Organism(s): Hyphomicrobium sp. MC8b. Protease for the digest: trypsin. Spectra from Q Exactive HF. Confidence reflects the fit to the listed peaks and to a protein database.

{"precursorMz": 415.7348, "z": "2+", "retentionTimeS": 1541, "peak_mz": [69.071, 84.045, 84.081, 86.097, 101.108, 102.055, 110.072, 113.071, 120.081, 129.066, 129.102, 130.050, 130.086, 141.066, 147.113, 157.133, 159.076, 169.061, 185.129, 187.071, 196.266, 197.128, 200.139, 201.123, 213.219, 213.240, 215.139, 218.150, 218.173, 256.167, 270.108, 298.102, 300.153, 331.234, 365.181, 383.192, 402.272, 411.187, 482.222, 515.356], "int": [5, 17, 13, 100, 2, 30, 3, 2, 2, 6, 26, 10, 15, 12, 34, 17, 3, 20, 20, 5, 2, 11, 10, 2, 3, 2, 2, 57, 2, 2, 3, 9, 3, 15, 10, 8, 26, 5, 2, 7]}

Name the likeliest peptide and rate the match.
1) EGEIAIAK | near certain, 99%

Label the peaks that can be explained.
86.10,imm L/I
218.15,y2
147.11,y1
102.06,a1
402.27,y4
129.10,y1-H2O
185.13,int(IA)
169.06,b2-H2O
157.13,int(IA-CO)
84.05,imm E-H2O
331.23,y3
130.09,y1-NH3
84.08,imm K-NH3
200.14,y2-H2O
298.10,b3-H2O
515.36,y5
187.07,b2
411.19,b4-H2O
300.15,int(GEI)
159.08,a2
201.12,y2-NH3
101.11,imm K
482.22,b5-H2O
256.17,int(AIA)

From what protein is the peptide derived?
RNA polymerase sigma factor RpoD (rpoD, A0A1I7NWS9, Hyphomicrobium facile), residues 147 to 154 (other genes whose proteins hold it: 1).